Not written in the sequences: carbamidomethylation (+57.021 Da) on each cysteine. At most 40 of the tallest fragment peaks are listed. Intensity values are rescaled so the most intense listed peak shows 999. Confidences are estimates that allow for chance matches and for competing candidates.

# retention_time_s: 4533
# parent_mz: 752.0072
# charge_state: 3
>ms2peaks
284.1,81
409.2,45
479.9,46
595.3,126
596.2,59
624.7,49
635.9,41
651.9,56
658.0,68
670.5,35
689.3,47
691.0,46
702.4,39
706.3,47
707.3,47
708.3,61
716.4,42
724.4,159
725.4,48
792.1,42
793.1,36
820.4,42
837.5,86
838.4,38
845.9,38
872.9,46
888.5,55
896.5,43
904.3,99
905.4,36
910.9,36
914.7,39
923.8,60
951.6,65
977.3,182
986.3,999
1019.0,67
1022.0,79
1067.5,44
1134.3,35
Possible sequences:
1) (fo)-SPAPSSDFADAITELEDAFSR | 0.45
2) S(fo)PAPSSDFADAITELEDAFSR | 0.35
3) something unlisted | 0.20
Positional isomers that this scan does not fully resolve.
Precursor neutral mass: 2253.000 Da
Labelled peaks, taking the likeliest candidate: 409.2: y3, 595.3: y5, 724.4: y6, 837.5: y7, 1067.5: y9, 986.3: y18++, 284.1: b3, 670.5: b7, 888.5: b9, 706.3: y6-H2O, 820.4: y7-NH3, 977.3: y18-H2O++, 596.2: y5 iso1, 725.4: y6 iso1, 838.4: y7 iso1

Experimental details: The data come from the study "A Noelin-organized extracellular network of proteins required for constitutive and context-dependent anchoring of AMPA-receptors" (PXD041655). Organisms in this study: Mus musculus and Rattus norvegicus. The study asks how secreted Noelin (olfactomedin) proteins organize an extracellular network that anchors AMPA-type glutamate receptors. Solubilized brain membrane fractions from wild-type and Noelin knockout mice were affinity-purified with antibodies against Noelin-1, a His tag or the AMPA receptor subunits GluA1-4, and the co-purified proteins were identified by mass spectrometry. Conditions of this sample: method: Orbitrap Elite, nanoLC-MS/MS, CID top-10, positive; genotype: wild type; treatment: affinity purification with anti-His-tag antibody. The peptides come from proteins digested with trypsin. Fragmentation = CID. Fragments were measured at unit resolution, so match them within 0.5 m/z.